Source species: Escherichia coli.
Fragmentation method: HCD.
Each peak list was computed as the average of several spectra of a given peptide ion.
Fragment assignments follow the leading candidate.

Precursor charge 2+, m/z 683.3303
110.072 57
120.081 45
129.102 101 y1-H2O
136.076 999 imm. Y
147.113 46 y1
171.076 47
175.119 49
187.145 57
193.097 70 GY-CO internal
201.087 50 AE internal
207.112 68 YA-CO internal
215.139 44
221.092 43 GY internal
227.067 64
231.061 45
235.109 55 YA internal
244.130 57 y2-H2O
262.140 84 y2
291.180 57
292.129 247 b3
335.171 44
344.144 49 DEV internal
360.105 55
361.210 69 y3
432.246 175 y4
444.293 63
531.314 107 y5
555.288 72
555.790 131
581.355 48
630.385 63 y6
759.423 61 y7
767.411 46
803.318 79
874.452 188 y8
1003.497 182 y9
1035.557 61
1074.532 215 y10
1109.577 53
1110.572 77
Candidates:
- AGYAEDEVVAVS(fo)K [confident]
Mods: formylation on S12
Chemical formula: C59H92N14O23
Share of listed intensity explained: 71%
Bond coverage: 10 of 12
Protein match: Autonomous glycyl radical cofactor (grcA, P68066)
Residues: 36-48
Taxon: Escherichia coli
Residues the ladder does not order: A1-Y3